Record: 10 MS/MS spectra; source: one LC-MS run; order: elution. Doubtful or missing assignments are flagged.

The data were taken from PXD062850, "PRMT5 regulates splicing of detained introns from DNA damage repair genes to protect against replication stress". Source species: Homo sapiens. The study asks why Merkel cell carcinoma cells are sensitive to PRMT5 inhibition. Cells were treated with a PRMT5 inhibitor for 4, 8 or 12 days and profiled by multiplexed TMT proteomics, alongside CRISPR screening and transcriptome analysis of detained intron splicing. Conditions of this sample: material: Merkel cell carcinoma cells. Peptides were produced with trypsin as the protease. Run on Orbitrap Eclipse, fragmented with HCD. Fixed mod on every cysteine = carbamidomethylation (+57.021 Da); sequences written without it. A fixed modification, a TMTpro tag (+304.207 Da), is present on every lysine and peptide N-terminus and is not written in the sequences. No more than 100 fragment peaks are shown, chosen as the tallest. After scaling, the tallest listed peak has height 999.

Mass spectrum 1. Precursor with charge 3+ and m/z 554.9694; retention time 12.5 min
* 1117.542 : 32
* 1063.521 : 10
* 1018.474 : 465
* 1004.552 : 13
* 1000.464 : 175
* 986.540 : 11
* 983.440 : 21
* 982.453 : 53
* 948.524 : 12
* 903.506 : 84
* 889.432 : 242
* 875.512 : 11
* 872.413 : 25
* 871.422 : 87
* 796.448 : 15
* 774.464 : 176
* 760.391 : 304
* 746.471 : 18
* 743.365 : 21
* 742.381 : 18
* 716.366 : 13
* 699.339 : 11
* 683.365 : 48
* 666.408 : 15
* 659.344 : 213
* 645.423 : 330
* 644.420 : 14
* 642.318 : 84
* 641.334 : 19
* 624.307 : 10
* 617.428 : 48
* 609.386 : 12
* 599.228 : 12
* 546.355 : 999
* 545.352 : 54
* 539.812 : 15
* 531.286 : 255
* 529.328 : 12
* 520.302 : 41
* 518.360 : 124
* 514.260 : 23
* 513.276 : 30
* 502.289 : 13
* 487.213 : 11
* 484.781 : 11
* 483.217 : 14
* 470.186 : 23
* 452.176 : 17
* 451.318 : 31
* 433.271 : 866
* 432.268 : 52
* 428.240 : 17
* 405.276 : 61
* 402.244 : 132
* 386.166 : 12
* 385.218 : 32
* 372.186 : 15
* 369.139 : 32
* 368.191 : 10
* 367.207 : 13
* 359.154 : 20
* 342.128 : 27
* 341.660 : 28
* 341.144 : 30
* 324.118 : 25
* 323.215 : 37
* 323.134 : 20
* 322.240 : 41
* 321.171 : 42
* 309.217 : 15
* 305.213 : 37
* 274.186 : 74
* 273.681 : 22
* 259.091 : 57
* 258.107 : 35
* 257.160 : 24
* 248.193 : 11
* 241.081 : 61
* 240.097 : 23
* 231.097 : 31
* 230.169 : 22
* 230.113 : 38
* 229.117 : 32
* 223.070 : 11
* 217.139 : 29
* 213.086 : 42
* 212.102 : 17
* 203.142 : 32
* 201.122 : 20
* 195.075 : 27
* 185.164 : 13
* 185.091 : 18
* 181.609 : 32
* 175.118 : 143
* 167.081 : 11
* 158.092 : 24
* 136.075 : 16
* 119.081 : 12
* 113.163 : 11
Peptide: QLVEETQEQVR
How sure: 99%
Chemical formula: C64[13C]7H120N18[15N]2O25
Explained peaks: 158.092: y1-NH3 | 175.118: y1 | 201.122: int(VE-CO) | 212.102: int(TQ-H2O) | 213.086: int(ET-H2O) | 229.117: int(VE) | 230.113: int(TQ) | 231.097: int(ET) | 240.097: int(QE-H2O) | 241.081: int(EE-H2O) | 257.160: y2-NH3 | 258.107: int(QE) | 259.091: int(EE) | 274.186: y2 | 305.213: tag ion | 321.171: y5-H2O²⁺ | 341.144: int(ETQ-H2O) | 359.154: int(ETQ) | 372.186: y6-NH3²⁺ | 385.218: y3-NH3 | 386.166: int(QEQ) | 402.244: y3 | 405.276: a1 | 433.271: b1 | 487.213: int(TQEQ) | 513.276: y4-H2O | 514.260: y4-NH3 | 518.360: a2 | 529.328: b2-NH3 | 531.286: y4 | 546.355: b2 | 617.428: a3 | 641.334: y5-H2O | 642.318: y5-NH3 | 645.423: b3 | 659.344: y5 | 742.381: y6-H2O | 743.365: y6-NH3 | 746.471: a4 | 760.391: y6 | 774.464: b4 | 871.422: y7-H2O | 872.413: y7-NH3 | 875.512: a5 | 889.432: y7 | 903.506: b5 | 986.540: b6-H2O | 1000.464: y8-H2O | 1004.552: b6 | 1018.474: y8 | 1117.542: y9

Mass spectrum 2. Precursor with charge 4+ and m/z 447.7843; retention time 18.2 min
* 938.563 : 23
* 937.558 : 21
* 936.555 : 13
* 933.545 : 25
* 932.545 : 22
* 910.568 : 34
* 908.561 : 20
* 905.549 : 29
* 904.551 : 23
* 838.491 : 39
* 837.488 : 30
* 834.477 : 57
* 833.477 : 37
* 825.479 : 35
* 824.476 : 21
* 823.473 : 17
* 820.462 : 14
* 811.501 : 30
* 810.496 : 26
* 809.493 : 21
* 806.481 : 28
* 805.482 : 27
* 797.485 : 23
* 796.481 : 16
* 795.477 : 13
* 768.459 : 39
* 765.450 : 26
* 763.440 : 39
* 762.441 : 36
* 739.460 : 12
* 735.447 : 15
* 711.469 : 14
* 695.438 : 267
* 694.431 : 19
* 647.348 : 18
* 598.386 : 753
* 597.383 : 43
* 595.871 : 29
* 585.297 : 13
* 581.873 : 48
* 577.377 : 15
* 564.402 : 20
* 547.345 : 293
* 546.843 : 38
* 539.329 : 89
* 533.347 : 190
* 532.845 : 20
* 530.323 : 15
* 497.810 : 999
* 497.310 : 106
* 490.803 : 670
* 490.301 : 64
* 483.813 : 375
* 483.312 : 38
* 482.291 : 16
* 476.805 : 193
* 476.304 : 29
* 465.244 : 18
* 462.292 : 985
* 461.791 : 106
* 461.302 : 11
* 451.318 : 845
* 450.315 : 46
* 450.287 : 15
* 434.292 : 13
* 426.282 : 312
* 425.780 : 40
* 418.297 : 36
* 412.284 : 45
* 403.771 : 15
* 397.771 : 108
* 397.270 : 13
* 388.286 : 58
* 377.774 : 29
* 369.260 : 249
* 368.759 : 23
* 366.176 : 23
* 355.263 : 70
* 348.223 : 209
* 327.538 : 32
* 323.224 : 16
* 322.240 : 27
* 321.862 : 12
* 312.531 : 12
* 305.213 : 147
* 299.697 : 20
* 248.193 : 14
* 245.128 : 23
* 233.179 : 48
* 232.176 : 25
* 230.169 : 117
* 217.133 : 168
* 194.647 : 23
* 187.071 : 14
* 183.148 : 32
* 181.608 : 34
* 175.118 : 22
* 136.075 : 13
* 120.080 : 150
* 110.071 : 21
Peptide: KGEAVPFK
How sure: 99%
Chemical formula: C65[13C]21H141N13[15N]6O20
Explained peaks: 120.080: immonium F | 187.071: int(GE) | 217.133: int(PF-CO) | 245.128: int(PF) | 299.697: y2²⁺ | 305.213: tag ion | 348.223: y3²⁺ | 369.260: b1²⁺ | 397.771: b2²⁺ | 434.292: y1-NH3 | 451.318: y1 | 462.292: b3²⁺ | 497.810: b4²⁺ | 547.345: b5²⁺ | 595.871: b6²⁺ | 598.386: y2 | 695.438: y3

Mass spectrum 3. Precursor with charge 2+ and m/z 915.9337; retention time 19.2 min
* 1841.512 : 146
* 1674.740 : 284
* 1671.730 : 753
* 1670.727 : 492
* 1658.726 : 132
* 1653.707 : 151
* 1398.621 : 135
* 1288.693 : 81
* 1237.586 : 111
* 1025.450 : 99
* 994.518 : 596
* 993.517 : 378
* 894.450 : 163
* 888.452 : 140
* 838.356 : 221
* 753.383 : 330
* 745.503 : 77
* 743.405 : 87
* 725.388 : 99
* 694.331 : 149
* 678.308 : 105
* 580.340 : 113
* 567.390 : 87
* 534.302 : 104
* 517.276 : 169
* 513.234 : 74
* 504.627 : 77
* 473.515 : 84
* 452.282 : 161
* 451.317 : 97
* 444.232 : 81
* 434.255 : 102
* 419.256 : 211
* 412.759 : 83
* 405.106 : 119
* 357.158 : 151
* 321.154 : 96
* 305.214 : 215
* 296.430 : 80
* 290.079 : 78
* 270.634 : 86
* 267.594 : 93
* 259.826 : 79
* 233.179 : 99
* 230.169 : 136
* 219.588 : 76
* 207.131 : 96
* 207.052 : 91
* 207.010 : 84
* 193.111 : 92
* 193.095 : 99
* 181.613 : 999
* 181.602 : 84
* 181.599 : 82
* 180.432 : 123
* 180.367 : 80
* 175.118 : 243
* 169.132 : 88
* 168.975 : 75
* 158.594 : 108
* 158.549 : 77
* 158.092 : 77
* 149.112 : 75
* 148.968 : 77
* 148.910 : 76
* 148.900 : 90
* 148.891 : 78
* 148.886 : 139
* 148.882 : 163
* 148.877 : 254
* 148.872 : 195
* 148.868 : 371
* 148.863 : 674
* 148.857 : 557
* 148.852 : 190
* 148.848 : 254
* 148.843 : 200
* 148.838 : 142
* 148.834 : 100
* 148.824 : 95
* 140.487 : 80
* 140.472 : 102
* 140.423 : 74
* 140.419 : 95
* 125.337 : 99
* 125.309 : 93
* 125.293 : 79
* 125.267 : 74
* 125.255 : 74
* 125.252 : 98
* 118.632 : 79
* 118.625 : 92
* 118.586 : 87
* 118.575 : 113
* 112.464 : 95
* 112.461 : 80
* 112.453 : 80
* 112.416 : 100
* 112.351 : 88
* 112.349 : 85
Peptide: ECEDVSLCPVYR
How sure: 90%
Chemical formula: C71[13C]7H124N18[15N]2O26S2
Explained peaks: 158.092: y1-NH3 | 175.118: y1 | 305.214: tag ion | 321.154: y2-NH3 | 434.255: b1 | 517.276: y4-NH3 | 534.302: y4 | 694.331: y5 | 838.356: b4 | 894.450: y7 | 993.517: y8 | 1237.586: y10

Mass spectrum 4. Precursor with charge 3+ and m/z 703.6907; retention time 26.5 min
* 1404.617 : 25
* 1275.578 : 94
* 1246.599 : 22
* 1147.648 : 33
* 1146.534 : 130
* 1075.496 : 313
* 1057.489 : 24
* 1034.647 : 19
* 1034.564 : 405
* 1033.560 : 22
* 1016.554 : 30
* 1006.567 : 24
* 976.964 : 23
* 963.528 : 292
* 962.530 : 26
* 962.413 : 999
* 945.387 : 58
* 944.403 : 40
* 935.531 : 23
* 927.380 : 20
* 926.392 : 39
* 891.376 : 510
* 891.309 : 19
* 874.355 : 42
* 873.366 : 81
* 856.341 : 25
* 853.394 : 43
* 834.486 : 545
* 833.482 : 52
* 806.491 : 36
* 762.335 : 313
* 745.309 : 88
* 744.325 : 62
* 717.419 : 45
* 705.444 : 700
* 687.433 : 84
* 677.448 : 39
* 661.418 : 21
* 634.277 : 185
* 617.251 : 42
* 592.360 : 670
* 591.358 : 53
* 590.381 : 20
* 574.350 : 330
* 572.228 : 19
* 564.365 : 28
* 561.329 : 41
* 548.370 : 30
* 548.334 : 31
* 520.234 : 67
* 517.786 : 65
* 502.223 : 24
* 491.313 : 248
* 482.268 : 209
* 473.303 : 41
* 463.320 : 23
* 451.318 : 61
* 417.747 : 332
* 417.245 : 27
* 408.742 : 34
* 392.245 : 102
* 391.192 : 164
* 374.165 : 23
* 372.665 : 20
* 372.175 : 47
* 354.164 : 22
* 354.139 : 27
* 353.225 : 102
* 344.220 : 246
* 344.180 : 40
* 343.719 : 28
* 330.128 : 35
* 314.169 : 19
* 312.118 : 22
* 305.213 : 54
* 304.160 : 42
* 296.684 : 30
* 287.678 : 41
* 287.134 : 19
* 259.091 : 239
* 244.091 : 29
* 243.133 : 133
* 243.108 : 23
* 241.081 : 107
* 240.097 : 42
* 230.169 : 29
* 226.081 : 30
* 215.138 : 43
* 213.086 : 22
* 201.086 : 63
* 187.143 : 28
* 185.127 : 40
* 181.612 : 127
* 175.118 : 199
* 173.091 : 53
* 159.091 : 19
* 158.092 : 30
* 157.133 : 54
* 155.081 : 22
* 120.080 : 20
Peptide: SVTLEEAIAEQNESER
How sure: 99%
Chemical formula: C81[13C]7H146N22[15N]2O35
Explained peaks: 157.133: int(AI-CO) | 158.092: y1-NH3 | 173.091: int(EA-CO) | 175.118: y1 | 185.127: int(AI) | 187.143: int(TL-CO) | 201.086: int(EA) | 215.138: int(TL) | 226.081: int(NE-H2O) | 241.081: int(EE-H2O) | 243.108: int(QN) | 243.133: int(LE) | 244.091: int(NE) | 259.091: int(EE) | 287.134: y2-NH3 | 304.160: y2 | 305.213: tag ion | 312.118: int(EEA-H2O) | 314.169: int(EAI) | 330.128: int(EEA) | 344.180: int(TLE) | 354.164: int(LEE-H2O) | 372.175: int(LEE) | 372.665: y6-H2O²⁺ | 374.165: y3-NH3 | 391.192: y3 | 392.245: b1 | 463.320: a2 | 473.303: b2-H2O | 491.313: b2 | 502.223: y4-H2O | 520.234: y4 | 564.365: a3 | 574.350: b3-H2O | 592.360: b3 | 617.251: y5-NH3 | 634.277: y5 | 677.448: a4 | 687.433: b4-H2O | 705.444: b4 | 744.325: y6-H2O | 745.309: y6-NH3 | 762.335: y6 | 806.491: a5 | 834.486: b5 | 873.366: y7-H2O | 874.355: y7-NH3 | 891.376: y7 | 935.531: a6 | 944.403: y8-H2O | 945.387: y8-NH3 | 962.413: y8 | 963.528: b6 | 1006.567: a7 | 1016.554: b7-H2O | 1034.564: b7 | 1057.489: y9-H2O | 1075.496: y9 | 1146.534: y10 | 1147.648: b8 | 1275.578: y11 | 1404.617: y12

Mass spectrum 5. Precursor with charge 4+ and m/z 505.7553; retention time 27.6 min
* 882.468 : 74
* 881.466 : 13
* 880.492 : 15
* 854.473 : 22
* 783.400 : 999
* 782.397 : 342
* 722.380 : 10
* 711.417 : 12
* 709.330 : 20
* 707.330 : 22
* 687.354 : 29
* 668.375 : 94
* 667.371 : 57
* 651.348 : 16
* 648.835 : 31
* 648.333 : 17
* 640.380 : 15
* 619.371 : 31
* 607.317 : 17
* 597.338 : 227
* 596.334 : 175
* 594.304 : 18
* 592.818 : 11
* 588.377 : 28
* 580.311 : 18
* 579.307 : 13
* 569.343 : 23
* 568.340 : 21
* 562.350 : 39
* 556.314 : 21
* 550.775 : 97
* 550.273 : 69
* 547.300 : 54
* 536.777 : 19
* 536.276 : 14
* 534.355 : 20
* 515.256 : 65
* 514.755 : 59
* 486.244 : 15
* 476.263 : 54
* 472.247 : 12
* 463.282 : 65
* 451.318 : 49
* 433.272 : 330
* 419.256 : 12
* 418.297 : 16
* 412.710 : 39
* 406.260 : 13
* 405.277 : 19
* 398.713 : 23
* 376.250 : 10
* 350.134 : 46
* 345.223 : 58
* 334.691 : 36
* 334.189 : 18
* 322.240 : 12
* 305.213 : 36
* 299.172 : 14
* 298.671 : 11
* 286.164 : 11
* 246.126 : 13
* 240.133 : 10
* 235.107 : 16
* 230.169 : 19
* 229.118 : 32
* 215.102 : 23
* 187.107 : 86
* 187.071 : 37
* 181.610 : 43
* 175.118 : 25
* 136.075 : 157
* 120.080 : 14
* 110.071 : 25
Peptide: NHMHFGAITCAMGIR
How sure: 90%
Chemical formula: C80[13C]7H139N25[15N]2O22S3
Explained peaks: 110.071: immonium H | 120.080: immonium F | 175.118: y1 | 305.213: tag ion | 345.223: y3 | 412.710: b4²⁺ | 419.256: b1 | 476.263: y4 | 486.244: b5²⁺ | 514.755: b6²⁺ | 515.256: b6²⁺+i | 547.300: y5 | 550.273: b7²⁺ | 556.314: b2 | 648.333: b9-H2O²⁺ | 687.354: b3 | 707.330: y6

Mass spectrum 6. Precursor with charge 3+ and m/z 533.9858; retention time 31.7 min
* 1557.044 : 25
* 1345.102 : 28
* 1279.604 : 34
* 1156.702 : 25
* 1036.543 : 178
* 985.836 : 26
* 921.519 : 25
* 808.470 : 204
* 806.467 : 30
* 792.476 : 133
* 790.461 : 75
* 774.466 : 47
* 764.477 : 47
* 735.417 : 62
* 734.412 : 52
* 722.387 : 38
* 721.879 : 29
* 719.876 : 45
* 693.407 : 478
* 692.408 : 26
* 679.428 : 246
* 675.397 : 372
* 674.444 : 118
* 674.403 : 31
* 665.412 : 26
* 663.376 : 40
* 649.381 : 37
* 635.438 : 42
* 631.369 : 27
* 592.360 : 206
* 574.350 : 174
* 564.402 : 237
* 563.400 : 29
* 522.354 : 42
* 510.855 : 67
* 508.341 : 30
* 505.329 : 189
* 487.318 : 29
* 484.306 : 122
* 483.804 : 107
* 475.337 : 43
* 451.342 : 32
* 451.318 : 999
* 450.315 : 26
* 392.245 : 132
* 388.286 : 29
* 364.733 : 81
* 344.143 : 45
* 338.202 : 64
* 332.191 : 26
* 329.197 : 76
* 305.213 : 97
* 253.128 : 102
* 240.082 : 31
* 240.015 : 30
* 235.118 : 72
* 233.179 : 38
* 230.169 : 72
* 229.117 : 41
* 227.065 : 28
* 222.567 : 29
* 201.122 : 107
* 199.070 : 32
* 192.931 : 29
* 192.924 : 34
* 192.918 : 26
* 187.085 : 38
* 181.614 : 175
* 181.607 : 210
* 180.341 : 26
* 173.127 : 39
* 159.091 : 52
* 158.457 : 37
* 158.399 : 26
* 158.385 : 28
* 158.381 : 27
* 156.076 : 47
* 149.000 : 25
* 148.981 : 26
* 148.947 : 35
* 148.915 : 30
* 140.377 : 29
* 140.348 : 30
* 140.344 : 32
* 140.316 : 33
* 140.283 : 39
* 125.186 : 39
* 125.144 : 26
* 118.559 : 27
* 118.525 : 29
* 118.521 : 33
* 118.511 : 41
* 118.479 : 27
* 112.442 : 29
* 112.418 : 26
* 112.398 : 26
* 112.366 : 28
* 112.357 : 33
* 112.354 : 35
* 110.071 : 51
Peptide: SLSTVEDLK
How sure: 99%
Chemical formula: C58[13C]14H124N12[15N]4O23
Explained peaks: 173.127: int(LS-CO) | 201.122: int(LS) | 229.117: int(VE) | 305.213: tag ion | 344.143: int(VED) | 392.245: b1 | 451.318: y1 | 487.318: b2-H2O | 505.329: b2 | 564.402: y2 | 574.350: b3-H2O | 592.360: b3 | 665.412: a4 | 675.397: b4-H2O | 679.428: y3 | 693.407: b4 | 764.477: a5 | 774.466: b5-H2O | 790.461: y4-H2O | 792.476: b5 | 808.470: y4 | 921.519: b6 | 1036.543: b7

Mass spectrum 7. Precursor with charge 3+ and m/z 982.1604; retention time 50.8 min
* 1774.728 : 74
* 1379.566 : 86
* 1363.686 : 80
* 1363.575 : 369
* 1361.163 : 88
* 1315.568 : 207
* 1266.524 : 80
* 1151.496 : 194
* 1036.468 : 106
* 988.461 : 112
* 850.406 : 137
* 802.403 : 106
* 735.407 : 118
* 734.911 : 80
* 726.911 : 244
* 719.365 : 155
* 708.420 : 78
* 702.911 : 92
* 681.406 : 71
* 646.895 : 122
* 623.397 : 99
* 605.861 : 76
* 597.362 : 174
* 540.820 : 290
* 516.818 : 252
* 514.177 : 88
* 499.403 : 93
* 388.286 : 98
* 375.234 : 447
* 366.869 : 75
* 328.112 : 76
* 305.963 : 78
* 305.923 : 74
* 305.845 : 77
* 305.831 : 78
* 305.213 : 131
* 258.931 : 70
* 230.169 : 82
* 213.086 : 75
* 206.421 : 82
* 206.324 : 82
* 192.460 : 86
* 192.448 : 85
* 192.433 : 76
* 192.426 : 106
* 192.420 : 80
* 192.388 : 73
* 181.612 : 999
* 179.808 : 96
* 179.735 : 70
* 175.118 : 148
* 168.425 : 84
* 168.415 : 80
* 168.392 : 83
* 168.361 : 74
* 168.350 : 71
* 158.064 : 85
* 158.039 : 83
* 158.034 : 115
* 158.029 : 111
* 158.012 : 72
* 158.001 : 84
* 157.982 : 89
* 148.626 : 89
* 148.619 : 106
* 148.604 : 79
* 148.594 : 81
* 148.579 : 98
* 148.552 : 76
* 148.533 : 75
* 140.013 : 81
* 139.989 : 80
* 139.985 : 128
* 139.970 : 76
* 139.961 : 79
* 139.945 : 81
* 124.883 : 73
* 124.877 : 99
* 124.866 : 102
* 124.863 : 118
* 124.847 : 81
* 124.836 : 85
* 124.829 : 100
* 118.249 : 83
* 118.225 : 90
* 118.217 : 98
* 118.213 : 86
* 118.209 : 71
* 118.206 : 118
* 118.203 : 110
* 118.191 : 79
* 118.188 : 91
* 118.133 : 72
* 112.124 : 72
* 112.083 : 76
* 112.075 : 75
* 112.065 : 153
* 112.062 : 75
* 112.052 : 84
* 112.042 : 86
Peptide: MKPDIVCIP(+15.99)DDADMGTADSLR
How sure: 70%
Not ruled out: M(+15.99)KPDIVCIPDDADMGTADSLR (30%)
Same sequence; the site is what is uncertain.
Explained peaks for the leading candidate: 175.118: y1 | 305.213: tag ion | 375.234: y3 | 540.820: b4²⁺ | 597.362: b5²⁺ | 646.895: b6²⁺ | 719.365: y7 | 726.911: b7²⁺ | 850.406: y8 | 1036.468: y10 | 1151.496: y11 | 1266.524: y12 | 1379.566: y13

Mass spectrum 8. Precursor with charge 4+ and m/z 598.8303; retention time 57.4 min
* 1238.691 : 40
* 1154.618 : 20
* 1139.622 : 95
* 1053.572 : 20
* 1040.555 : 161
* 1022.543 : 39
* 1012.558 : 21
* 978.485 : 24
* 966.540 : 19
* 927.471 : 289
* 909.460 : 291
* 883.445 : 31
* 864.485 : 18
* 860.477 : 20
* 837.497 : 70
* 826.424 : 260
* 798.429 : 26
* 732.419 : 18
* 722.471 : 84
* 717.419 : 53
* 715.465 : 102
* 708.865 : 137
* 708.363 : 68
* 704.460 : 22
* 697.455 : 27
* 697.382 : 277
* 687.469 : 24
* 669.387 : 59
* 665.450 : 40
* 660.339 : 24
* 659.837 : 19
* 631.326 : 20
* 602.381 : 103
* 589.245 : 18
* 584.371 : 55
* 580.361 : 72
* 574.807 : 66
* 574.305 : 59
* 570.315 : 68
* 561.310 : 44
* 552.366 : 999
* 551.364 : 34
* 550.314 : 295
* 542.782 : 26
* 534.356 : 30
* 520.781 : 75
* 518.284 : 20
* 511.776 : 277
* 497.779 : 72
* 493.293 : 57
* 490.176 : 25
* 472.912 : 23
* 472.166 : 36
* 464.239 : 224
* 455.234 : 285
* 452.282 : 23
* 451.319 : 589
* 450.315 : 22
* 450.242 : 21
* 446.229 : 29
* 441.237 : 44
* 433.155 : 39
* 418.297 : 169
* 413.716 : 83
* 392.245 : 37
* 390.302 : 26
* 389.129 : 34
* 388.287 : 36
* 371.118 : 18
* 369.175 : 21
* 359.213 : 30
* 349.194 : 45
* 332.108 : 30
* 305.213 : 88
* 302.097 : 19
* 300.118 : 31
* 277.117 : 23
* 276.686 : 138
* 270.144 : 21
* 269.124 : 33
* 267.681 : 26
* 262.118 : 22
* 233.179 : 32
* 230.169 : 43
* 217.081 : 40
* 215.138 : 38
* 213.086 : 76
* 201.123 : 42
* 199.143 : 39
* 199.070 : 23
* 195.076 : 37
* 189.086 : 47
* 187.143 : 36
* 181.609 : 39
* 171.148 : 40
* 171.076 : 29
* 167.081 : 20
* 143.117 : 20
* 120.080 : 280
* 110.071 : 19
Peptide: STGFETLVVTSEDGITK
How sure: 99%
Chemical formula: C93[13C]14H176N20[15N]4O36
Explained peaks: 120.080: immonium F | 171.076: int(TS-H2O) | 171.148: int(VV-CO) | 187.143: int(TL-CO) | 189.086: int(TS) | 199.070: int(SE-H2O) | 199.143: int(VV) | 201.123: int(VT) | 215.138: int(TL) | 217.081: int(SE) | 267.681: y2-H2O²⁺ | 276.686: y2²⁺ | 277.117: int(FE) | 302.097: int(EDG) | 305.213: tag ion | 332.108: int(SED) | 389.129: int(SEDG) | 392.245: b1 | 433.155: int(TSED) | 451.319: y1 | 493.293: b2 | 518.284: y7-H2O²⁺ | 534.356: y2-H2O | 550.314: b3 | 552.366: y2 | 665.450: y3 | 669.387: a4 | 697.382: b4 | 704.460: y4-H2O | 722.471: y4 | 798.429: a5 | 826.424: b5 | 837.497: y5 | 909.460: b6-H2O | 927.471: b6 | 966.540: y6 | 1012.558: a7 | 1022.543: b7-H2O | 1040.555: b7 | 1053.572: y7 | 1139.622: b8 | 1154.618: y8 | 1238.691: b9

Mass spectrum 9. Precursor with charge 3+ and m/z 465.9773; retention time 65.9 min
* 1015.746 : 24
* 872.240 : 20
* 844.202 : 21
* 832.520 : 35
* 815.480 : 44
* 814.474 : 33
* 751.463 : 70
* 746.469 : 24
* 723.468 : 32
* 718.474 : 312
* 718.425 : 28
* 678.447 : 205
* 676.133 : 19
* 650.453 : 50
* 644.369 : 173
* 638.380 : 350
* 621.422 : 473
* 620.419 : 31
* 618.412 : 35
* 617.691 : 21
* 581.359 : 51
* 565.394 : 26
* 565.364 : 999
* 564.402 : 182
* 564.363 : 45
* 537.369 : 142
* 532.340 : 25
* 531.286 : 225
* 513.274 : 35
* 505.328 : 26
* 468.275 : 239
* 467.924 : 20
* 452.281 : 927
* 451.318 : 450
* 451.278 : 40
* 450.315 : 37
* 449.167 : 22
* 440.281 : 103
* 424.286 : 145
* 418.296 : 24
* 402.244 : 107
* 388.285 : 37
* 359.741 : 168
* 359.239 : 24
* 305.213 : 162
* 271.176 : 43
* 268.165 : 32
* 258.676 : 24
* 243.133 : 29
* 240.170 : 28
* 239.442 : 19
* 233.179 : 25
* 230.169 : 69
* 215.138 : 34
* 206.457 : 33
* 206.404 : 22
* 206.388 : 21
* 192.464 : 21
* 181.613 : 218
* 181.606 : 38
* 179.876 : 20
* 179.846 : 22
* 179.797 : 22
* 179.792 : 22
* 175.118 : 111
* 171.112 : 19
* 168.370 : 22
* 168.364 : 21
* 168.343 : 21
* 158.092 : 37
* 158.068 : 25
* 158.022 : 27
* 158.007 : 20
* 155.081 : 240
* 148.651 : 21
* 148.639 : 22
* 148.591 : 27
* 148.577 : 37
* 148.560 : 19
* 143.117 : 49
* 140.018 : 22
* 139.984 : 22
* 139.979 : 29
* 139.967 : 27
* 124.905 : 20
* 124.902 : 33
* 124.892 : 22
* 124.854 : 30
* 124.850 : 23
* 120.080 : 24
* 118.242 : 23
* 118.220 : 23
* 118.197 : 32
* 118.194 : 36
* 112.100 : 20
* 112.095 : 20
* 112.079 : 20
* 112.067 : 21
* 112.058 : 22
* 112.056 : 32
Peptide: FIIPGLK
How sure: 99%
Chemical formula: C56[13C]14H116N10[15N]4O14
Explained peaks: 120.080: immonium F | 143.117: int(GL-CO) | 155.081: int(PG) | 171.112: int(GL) | 268.165: int(IPG) | 305.213: tag ion | 359.741: y4²⁺ | 424.286: a1 | 451.318: y1 | 452.281: b1 | 537.369: a2 | 564.402: y2 | 565.364: b2 | 621.422: y3 | 650.453: a3 | 678.447: b3 | 718.474: y4 | 832.520: b5

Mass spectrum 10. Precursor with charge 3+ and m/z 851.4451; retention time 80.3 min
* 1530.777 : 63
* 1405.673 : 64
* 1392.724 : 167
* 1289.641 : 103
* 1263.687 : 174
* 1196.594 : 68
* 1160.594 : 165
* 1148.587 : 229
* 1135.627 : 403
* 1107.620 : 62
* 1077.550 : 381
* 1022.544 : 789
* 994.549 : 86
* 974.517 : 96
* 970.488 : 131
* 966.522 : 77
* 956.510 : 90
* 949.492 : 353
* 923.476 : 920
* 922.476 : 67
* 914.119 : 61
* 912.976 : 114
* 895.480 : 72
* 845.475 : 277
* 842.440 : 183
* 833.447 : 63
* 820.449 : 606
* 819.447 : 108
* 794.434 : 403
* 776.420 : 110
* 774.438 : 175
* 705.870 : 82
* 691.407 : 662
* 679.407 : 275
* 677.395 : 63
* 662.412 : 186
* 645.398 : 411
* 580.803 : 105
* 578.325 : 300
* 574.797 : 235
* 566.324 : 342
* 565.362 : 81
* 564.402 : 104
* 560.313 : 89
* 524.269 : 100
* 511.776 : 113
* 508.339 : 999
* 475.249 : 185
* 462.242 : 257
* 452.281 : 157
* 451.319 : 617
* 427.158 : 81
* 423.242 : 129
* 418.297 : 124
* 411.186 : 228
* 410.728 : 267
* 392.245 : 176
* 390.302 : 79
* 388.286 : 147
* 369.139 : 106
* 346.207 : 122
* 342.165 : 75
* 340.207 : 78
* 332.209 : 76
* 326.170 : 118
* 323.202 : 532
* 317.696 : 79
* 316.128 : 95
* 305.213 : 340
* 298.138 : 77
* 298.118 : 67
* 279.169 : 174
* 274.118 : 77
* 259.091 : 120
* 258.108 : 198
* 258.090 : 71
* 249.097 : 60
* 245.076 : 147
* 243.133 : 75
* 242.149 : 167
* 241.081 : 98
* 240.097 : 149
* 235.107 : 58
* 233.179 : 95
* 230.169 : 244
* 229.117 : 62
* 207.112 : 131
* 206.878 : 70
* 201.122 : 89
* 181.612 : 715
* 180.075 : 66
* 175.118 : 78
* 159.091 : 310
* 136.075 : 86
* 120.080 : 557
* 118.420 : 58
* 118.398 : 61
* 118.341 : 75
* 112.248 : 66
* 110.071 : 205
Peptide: FNIDEVLQEWEAEHGK
How sure: 99%
Chemical formula: C103[13C]14H176N24[15N]4O35
Explained peaks: 110.071: immonium H | 120.080: immonium F | 159.091: immonium W | 201.122: int(ID-CO) | 229.117: int(ID) | 240.097: int(QE-H2O) | 242.149: int(LQ) | 245.076: int(DE) | 258.108: int(QE) | 298.118: int(EW-H2O) | 305.213: tag ion | 316.128: int(EW) | 323.202: y3²⁺ | 423.242: y5²⁺ | 451.319: y1 | 452.281: b1 | 508.339: y2 | 566.324: b2 | 580.803: y7²⁺ | 645.398: y3 | 679.407: b3 | 774.438: y4 | 776.420: b4-H2O | 794.434: b4 | 845.475: y5 | 895.480: a5 | 923.476: b5 | 956.510: y6-H2O | 974.517: y6 | 994.549: a6 | 1022.544: b6 | 1135.627: b7 | 1160.594: y7 | 1263.687: b8 | 1289.641: y8 | 1392.724: b9 | 1530.777: y10